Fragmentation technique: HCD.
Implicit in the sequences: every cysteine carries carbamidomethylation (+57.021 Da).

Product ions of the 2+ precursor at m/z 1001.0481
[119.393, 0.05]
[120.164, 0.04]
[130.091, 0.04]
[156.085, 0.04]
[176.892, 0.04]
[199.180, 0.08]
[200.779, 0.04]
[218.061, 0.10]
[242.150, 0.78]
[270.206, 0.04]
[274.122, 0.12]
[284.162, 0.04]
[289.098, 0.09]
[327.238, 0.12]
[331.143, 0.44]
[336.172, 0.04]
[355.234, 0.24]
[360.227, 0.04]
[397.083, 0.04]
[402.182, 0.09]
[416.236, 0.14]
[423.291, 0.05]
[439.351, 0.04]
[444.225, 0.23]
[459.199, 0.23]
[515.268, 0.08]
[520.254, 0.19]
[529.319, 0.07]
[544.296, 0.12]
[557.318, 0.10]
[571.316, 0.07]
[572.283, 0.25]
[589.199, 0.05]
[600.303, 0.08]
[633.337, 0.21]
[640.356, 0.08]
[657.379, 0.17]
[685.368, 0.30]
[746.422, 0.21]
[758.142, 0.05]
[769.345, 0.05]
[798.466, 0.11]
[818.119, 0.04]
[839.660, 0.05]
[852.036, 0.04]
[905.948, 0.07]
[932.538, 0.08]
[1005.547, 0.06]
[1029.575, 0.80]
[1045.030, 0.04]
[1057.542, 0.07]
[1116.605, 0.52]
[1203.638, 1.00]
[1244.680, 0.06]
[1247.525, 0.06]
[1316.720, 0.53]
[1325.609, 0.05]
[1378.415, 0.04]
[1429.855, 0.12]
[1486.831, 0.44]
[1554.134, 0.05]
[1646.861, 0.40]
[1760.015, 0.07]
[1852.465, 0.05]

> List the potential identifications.
#1 GAIICGLLSSPSVLLCNVK [firm]

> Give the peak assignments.
218.061,internal CG
242.150,b3+
274.122,internal IC
284.162,internal PSV
327.238,a4+
331.143,internal ICG
355.234,b4+
360.227,y3+
444.225,internal IICG
515.268,b5+
520.254,y4+
572.283,b6+
633.337,y5+
657.379,a7+
685.368,b7+
746.422,y6+
1029.575,y9+
1116.605,y10+
1203.638,y11+
1316.720,y12+
1486.831,y14+
1646.861,y15+

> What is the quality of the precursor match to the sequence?
Computed m/z 1001.0472, giving +0.9 ppm error.

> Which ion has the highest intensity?
Ion y11+ is the peak at m/z 1203.638: the last 11 residues (SSPSVLLCNVK), charge 1+.